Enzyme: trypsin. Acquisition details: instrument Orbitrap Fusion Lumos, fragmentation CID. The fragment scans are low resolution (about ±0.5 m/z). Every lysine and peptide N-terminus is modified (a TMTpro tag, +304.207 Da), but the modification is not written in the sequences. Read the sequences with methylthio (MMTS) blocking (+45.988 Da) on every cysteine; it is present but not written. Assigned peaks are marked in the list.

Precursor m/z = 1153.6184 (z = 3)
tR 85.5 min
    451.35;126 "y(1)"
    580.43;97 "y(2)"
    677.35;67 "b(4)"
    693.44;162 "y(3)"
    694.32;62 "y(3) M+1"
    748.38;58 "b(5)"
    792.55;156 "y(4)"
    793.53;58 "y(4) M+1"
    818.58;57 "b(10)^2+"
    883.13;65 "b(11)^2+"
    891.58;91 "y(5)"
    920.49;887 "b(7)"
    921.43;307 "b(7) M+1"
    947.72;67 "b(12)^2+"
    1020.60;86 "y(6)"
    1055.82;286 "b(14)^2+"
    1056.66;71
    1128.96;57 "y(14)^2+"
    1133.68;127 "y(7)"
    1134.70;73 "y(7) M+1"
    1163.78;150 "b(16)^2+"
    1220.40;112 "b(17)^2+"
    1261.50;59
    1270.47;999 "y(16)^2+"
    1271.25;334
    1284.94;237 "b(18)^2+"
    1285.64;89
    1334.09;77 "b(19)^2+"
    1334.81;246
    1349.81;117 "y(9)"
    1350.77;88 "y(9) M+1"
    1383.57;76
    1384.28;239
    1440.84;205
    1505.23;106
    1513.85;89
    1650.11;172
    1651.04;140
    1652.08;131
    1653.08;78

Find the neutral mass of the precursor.
3457.833 Da, the result of (m/z minus 1.00728) times 3.

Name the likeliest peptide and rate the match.
1. ESGVAGDPWKEETDTDLEVVLEK, 0.99

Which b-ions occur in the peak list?
b4, b5, b7, b10, b11, b12, b14, b16, b17, b18 and b19.

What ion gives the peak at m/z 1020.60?
Ion y(6) is the peak at m/z 1020.60: the last 6 residues (EVVLEK), charge 1+.

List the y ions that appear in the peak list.
y1, y2, y3, y4, y5, y6, y7, y9, y14 and y16.

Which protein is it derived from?
Lysine-rich nucleolar protein 1 (KNOP1, Q1ED39), residues 296 to 318.